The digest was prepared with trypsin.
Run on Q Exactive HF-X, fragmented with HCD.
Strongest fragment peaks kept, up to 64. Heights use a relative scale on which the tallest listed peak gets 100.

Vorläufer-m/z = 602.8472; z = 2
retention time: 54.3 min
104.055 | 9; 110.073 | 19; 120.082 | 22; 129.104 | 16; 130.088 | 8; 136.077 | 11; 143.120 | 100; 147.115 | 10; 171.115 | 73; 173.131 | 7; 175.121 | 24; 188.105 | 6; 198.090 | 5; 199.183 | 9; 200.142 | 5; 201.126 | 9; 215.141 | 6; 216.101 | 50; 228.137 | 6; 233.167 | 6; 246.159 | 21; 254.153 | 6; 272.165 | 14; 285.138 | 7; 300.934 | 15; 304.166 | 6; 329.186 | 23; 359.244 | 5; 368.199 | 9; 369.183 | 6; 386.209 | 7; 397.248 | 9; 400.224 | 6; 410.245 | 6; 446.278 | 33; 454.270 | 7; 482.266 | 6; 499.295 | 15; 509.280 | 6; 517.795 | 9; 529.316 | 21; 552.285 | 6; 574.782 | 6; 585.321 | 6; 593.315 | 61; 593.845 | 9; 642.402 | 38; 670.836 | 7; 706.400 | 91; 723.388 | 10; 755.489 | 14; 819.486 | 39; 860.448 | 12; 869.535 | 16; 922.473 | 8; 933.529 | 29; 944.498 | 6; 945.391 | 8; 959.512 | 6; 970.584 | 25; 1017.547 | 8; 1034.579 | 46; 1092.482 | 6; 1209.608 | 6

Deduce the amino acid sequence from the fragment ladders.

The precursor at m/z 602.8472, charge 2+, has a neutral mass of 1203.680 Da.

y ions in order from the C-terminus, measured from water plus a proton (19.018):
y1 175.121: +156.103 = R
y2 246.159: +71.038 = A
y3 359.244: +113.085 = L/I
y4 446.278: +87.034 = S
y5 593.315: +147.037 = M(+15.99)
y6 706.400: +113.085 = L/I
y7 819.486: +113.086 = L/I
y8 933.529: +114.043 = N
y9 1034.579: +101.050 = T
Difference between MH+ and the last y ion: 170.11 = a mass that would fit A + V, or G + L/I

b-ion ladder, read starting at the N-terminus, from a single proton (1.007):
b2 171.115: +170.108 = a mass that would fit A + V, or G + L/I
b3 272.165: +101.050 = T
b4 386.209: +114.044 = N
b5 499.295: +113.086 = L/I

Sequence with mass gaps: [170.108]TNLLM[Oxidation]SLAR. Read L as L or I.

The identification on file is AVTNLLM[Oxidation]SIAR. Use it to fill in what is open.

AV weighs 170.106, for the gap of 170.108.
Peptide mass: 1203.665 Da (calculated).

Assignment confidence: secure
Marked peaks:
ion	m/z
y1	175.121
y2	246.159
y3	359.244
y4	446.278
y5	593.315
y6	706.400
y7	819.486
y7(2+)	410.245
y8	933.529
y9	1034.579
y9(2+)	517.795
b2	171.115
b3	272.165
b4	386.209
b5	499.295
y5-64	529.316
y6-64	642.402
y7-64	755.489
y8-64	869.535
y9-64	970.584
y9-17	1017.547
y9-17(2+)	509.280
b3-18	254.153
b4-18	368.199
b4-17	369.183
b5-17	482.266
a2	143.120
prec-18(2+)	593.845
int. VT-28	173.131
int. TN-28	188.105
int. TN-18	198.090
int. NL-28	200.142
int. VT	201.126
int. TN	216.101
int. NL	228.137
int. TNL	329.186
imm(M)	104.055